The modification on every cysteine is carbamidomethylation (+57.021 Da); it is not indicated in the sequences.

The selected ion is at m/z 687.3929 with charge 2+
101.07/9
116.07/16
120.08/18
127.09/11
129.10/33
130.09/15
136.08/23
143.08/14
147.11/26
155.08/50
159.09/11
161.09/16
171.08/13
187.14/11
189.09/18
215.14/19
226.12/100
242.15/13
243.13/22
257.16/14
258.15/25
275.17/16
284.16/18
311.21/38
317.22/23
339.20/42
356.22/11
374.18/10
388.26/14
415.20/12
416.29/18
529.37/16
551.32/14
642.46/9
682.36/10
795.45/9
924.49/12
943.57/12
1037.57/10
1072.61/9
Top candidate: STLEDWILVGLK
Estimated probability: 99%
Other candidates: none found
Mods: none
Formula: C64H104N14O19
Monoisotopic mass: 1372.7602 Da
Intensity explained: 32%
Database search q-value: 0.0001
Order taken from the database: S1-T2, D5-W6, G10-L11
Labelled peaks:
129.10 y1-H2O
147.11 y1
317.22 y3
189.09 b2
284.16 b3-H2O
416.29 y4
161.09 a2
529.37 y5
130.09 y1-NH3
171.08 b2-H2O
943.57 y8
415.20 int(DWI)
159.09 imm. W
1072.61 y9
642.46 y6

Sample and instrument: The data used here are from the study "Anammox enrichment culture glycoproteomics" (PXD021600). The study covers Candidatus Kuenenia stuttgartensis and Candidatus Brocadia sapporoensis. Experimental condition: material: enrichment culture biomass. Proteins were cut into peptides with trypsin. Acquisition details: instrument Q Exactive, fragmentation HCD.